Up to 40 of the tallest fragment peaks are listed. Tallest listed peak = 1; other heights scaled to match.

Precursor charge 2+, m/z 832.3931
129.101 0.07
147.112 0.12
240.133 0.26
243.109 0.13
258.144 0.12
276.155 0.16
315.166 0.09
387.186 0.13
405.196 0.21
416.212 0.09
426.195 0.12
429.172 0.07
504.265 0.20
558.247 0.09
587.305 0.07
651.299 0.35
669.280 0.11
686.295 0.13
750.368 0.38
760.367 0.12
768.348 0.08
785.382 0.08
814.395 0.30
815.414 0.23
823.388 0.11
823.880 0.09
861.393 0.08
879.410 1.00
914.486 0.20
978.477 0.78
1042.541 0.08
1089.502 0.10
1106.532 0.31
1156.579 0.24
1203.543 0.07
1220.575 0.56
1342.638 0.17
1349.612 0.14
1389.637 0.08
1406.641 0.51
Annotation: y1-H2O 129.10 | y1 147.11 | b3-H2O 240.13 | internal NQ 243.11 | b3 258.14 | y2 276.16 | b4 315.17 | y3-H2O 387.19 | y3 405.20 | b5-H2O 426.20 | internal GENQ 429.17 | y4 504.27 | b6 558.25 | y5-CH4SO 587.31 | y5 651.30 | b7-NH3 669.28 | y6 750.37 | y13++ 760.37 | b8-NH3 768.35 | b8 785.38 | y7-CH4SO 815.41 | precursor-H2O++ 823.39 | precursor-NH3++ 823.88 | y7-H2O 861.39 | y7 879.41 | y8 978.48 | y9-CH4SO 1042.54 | y9-NH3 1089.50 | y9 1106.53 | y10-CH4SO 1156.58 | y10-NH3 1203.54 | y10 1220.58 | y12-CH4SO 1342.64 | y11 1349.61 | y12 1406.64
What it could be:
1. GSIGENQVEVM(ox)VEEK - 0.99
Modifications: oxidation on M11; Formula: C68H114N18O28S; Calculated monoisotopic mass: 1662.7771 Da; Error: -3.3 ppm; Share of listed intensity explained: 90%; Cleavages seen: 13 of 14; Protein's organism: Homo sapiens; Neutral mass: 1662.772 Da; Order not shown by the fragments: G1-S2

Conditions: Source species: Homo sapiens. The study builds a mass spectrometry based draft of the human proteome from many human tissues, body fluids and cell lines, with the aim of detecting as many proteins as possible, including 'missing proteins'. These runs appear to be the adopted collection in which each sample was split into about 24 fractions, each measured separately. Enzyme: trypsin. Precursors were fragmented using HCD.